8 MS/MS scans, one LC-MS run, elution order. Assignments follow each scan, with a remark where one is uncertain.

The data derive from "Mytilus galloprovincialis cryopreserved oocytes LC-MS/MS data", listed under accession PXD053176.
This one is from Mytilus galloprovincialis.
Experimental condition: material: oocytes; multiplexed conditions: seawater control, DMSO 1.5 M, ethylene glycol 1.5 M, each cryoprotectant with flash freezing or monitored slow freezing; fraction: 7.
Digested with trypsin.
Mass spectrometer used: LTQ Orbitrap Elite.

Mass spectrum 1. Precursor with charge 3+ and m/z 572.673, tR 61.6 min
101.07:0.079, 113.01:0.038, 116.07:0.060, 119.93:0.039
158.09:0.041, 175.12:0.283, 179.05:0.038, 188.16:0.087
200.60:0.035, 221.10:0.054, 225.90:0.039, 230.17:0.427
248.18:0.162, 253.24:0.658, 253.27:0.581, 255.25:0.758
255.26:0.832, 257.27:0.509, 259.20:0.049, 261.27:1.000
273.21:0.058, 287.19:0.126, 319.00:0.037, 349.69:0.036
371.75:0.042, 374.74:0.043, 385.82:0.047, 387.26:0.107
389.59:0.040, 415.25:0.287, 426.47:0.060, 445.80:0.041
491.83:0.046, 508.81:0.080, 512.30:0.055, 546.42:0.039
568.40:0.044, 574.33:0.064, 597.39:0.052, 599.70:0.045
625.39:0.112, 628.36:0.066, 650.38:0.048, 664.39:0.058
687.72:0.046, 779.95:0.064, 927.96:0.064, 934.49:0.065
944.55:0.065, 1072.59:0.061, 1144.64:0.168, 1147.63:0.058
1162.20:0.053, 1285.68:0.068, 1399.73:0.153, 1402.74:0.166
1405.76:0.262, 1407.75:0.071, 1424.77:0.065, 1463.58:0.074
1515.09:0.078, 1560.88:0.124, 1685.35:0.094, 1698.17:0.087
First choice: [TMT6plex]-GQPIK[TMT6plex]C[Carbamidomethyl]GQTIR
Estimated confidence: 90%
Next best: none
Elemental formula: C68[13C]8H132N20[15N]2O20S
Species: Mytilus galloprovincialis
Order not shown by the fragments: G7-Q8, T9-I10
Assignments:
175.12  y1
574.33  y5
287.19  b1
415.25  b2
512.30  b3
625.39  b4
491.83  b5 2+
664.39  b8 2+
158.09  y1-NH3
259.20  a1
387.26  a2
597.39  a4
101.07  imm Q
230.17  intact tag

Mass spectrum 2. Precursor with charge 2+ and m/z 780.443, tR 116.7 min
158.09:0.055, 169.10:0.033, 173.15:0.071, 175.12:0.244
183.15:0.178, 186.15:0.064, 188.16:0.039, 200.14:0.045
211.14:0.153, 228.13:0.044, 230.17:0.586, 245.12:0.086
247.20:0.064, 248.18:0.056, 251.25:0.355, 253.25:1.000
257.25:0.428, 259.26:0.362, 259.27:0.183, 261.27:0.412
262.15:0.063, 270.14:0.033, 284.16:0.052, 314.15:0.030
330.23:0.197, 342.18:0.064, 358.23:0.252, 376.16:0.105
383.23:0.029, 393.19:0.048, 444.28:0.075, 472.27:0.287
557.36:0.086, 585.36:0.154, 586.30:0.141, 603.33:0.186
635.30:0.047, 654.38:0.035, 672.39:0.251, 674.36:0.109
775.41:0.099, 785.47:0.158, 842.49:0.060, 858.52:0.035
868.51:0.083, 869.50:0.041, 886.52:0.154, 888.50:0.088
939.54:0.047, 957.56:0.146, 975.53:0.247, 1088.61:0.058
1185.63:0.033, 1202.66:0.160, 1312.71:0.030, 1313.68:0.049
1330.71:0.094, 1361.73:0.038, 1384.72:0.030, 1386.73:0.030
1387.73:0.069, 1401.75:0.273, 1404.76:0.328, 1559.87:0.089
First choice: [TMT6plex]-QNISLTAPIMSR
Estimated confidence: 99%
Next best: none
Elemental formula: C64[13C]4H119N18[15N]O20S
Species: Mytilus galloprovincialis
Order not shown by the fragments: P8-I9
Assignments:
175.12  y1
262.15  y2
393.19  y3
603.33  y5
674.36  y6
775.41  y7
888.50  y8
975.53  y9
1088.61  y10
1202.66  y11
358.23  b1
472.27  b2
585.36  b3
672.39  b4
785.47  b5
886.52  b6
957.56  b7
158.09  y1-NH3
245.12  y2-NH3
376.16  y3-NH3
586.30  y5-NH3
1185.63  y11-NH3
654.38  b4-H2O
868.51  b6-H2O
939.54  b7-H2O
330.23  a1
444.28  a2
557.36  a3
858.52  a6
1559.87  p
169.10  AP internal
183.15  PI-CO internal
200.14  NI-CO internal
211.14  PI internal
228.13  NI internal
270.14  TAP internal
342.18  PIM internal
383.23  LTAP internal
230.17  intact tag

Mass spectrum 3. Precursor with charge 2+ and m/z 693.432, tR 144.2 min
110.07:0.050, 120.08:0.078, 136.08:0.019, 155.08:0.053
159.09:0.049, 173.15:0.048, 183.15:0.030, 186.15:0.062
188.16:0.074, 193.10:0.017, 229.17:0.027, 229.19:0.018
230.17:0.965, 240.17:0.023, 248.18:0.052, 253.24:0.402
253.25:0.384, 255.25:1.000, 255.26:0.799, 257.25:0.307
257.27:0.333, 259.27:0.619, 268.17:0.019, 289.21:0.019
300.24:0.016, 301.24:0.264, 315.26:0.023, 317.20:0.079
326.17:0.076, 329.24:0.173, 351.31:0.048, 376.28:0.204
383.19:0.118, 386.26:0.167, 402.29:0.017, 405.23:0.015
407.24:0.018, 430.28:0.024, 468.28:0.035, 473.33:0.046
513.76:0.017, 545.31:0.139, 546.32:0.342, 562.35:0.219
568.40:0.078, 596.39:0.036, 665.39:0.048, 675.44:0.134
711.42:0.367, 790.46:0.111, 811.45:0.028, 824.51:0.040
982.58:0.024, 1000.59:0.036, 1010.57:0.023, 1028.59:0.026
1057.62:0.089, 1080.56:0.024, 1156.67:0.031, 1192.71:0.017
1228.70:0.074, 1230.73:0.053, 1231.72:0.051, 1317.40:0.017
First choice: [TMT6plex]-VGPIDIWK[TMT6plex]
Estimated confidence: 99%
Next best: none
Elemental formula: C61[13C]8H110N12[15N]2O15
Species: Mytilus galloprovincialis
Order not shown by the fragments: P3-I4
Assignments:
376.28  y1
562.35  y2
675.44  y3
790.46  y4
1057.62  y7
329.24  b1
386.26  b2
596.39  b4
711.42  b5
824.51  b6
982.58  y6-H2O
301.24  a1
568.40  a4
268.17  GPI internal
326.17  PID internal
383.19  GPID internal
159.09  imm W
230.17  intact tag

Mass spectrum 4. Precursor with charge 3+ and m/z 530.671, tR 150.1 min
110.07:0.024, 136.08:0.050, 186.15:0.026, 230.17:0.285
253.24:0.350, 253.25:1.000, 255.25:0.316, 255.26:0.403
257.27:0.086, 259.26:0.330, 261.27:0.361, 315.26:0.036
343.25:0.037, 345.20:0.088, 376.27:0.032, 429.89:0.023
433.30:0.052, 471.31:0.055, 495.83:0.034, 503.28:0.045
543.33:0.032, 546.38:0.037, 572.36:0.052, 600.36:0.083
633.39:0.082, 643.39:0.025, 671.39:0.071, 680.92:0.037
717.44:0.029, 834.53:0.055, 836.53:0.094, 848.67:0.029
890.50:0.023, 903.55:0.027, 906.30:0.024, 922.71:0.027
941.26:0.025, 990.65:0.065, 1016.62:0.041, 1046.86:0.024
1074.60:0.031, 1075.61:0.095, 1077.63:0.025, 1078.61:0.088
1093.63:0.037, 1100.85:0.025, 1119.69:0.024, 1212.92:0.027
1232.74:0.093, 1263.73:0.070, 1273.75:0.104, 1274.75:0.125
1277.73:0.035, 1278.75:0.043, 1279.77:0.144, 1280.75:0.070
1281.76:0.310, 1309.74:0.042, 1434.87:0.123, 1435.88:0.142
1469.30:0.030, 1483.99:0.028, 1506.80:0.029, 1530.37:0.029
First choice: [TMT6plex]-LQEK[TMT6plex]WAK[TMT6plex]
Estimated confidence: 90%
Next best: none
Elemental formula: C66[13C]12H127N14[15N]3O17
Species: Mytilus galloprovincialis
Order not shown by the fragments: W5-A6
Assignments:
376.27  y1
633.39  y3
990.65  y4
495.83  y4 2+
1119.69  y5
343.25  b1
471.31  b2
600.36  b3
315.26  a1
230.17  intact tag

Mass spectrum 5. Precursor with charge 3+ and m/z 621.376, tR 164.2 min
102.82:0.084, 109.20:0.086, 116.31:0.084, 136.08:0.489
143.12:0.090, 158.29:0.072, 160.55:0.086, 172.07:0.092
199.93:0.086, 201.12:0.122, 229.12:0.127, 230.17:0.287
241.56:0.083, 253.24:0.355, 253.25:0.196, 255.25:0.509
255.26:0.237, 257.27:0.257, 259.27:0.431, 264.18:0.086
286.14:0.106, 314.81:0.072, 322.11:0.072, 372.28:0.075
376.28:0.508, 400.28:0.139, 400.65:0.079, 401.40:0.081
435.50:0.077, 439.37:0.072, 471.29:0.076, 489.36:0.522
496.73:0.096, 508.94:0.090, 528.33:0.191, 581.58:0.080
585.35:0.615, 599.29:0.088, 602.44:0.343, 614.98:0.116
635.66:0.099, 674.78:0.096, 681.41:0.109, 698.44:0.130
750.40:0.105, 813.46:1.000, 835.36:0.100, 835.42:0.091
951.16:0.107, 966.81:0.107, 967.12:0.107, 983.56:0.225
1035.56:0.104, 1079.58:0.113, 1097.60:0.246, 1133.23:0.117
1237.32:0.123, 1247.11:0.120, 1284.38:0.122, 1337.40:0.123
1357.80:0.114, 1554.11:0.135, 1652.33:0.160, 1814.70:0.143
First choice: [TMT6plex]-GLQGIDLGNYLIK[TMT6plex]
Estimated confidence: 99%
Next best: none
Elemental formula: C80[13C]8H146N18[15N]2O23
Species: Mytilus galloprovincialis
Order not shown by the fragments: G1-L2, L7-G8, N9-Y10
Assignments:
376.28  y1
489.36  y2
602.44  y3
400.28  b2
528.33  b3
585.35  b4
698.44  b5
813.46  b6
983.56  b8
681.41  b5-NH3
372.28  a2
172.07  GN internal
201.12  ID-CO internal
229.12  ID internal
286.14  GID internal
136.08  imm Y
230.17  intact tag

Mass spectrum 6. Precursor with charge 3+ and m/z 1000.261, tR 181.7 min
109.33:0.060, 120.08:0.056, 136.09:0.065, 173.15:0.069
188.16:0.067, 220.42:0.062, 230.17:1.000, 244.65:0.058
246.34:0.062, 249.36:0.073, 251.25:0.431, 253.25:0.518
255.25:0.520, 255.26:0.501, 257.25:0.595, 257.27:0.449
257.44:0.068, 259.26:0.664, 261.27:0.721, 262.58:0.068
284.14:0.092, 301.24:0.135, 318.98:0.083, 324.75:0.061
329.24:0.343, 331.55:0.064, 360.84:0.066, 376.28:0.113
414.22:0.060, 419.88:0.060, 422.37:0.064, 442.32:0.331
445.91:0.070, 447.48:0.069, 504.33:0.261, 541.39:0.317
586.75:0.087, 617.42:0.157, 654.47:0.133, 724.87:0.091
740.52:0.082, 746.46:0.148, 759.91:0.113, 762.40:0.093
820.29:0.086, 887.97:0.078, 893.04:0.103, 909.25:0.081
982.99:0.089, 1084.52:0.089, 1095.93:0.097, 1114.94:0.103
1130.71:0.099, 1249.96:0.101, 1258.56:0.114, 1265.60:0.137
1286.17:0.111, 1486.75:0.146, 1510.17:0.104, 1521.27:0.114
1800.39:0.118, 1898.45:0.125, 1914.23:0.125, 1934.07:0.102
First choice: [TMT6plex]-VLVIGSEK[TMT6plex]PWVEAC[Carbamidomethyl]LIEIGAK[TMT6plex]
Estimated confidence: 70%
Next best: [TMT6plex]-VLVIGSEK[TMT6plex]PWVEAC[Carbamidomethyl]LLEIGAK[TMT6plex] (15%)
Leucine and isoleucine cannot be told apart here.
Assignments, assuming the first:
376.28  y1
504.33  y3
617.42  y4
746.46  y5
329.24  b1
442.32  b2
541.39  b3
654.47  b4
301.24  a1
230.17  intact tag

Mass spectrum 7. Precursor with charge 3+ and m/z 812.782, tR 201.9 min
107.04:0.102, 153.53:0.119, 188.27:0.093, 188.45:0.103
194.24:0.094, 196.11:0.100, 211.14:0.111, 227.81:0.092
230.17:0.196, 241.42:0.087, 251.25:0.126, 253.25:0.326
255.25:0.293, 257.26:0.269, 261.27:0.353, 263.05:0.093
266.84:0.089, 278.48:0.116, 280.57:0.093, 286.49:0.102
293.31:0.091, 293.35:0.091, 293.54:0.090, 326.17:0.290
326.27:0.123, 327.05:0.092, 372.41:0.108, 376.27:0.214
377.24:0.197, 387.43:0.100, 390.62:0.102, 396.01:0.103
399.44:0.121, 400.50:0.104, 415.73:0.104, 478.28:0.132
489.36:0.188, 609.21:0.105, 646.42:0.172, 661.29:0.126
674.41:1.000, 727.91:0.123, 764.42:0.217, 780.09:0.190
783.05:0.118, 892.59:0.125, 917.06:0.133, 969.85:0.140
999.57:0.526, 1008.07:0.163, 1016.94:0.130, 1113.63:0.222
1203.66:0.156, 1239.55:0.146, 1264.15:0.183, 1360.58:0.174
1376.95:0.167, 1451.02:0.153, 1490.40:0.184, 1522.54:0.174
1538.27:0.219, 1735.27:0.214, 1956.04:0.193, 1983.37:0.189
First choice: [TMT6plex]-FTPVPLDLISSC[Carbamidomethyl]IDC[Carbamidomethyl]LK[TMT6plex]
Estimated confidence: 90%
Next best: none
Elemental formula: C104[13C]8H184N22[15N]2O31S2
Species: Mytilus galloprovincialis
Order not shown by the fragments: P3-V4, P5-D7, L8-I13, D14-C15
Assignments:
376.27  y1
489.36  y2
764.42  y4
377.24  b1
478.28  b2
674.41  b4
999.57  b7
646.42  a4
326.17  PLD internal
230.17  intact tag

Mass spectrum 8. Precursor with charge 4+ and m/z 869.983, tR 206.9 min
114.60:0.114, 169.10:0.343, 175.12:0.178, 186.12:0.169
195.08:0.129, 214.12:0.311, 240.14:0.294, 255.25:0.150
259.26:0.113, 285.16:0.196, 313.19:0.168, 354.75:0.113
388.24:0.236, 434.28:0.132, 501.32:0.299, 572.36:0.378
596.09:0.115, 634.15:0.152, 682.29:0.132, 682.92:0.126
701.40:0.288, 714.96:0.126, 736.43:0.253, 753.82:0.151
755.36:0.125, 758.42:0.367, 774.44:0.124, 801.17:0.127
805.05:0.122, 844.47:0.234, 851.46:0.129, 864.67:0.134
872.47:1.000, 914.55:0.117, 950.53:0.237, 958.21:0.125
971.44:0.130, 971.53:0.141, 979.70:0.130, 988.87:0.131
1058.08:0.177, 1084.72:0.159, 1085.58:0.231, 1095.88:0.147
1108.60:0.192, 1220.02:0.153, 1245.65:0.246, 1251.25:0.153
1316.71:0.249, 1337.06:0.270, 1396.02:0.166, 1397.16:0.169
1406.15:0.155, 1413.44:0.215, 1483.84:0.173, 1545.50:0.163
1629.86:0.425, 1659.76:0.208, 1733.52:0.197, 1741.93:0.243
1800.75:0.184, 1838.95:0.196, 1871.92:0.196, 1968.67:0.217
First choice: [TMT6plex]-SALAEGNVNPAAVGGVVIGNVLHSAVDTIYIAR
Estimated confidence: 90%
Next best: none
Elemental formula: C151[13C]4H255N42[15N]O47
Order not shown by the fragments: S1-A2, P10-V17, I18-L22, S24-A25, T28-A32
Assignments:
175.12  y1
736.43  y6
851.46  y7
950.53  y8
1108.60  y10
1245.65  y11
1741.93  y16
388.24  b2
501.32  b3
572.36  b4
701.40  b5
758.42  b6
872.47  b7
971.53  b8
1085.58  b9
844.47  a7
214.12  VGG internal
240.14  PAA internal
285.16  IGN internal
313.19  VGGV internal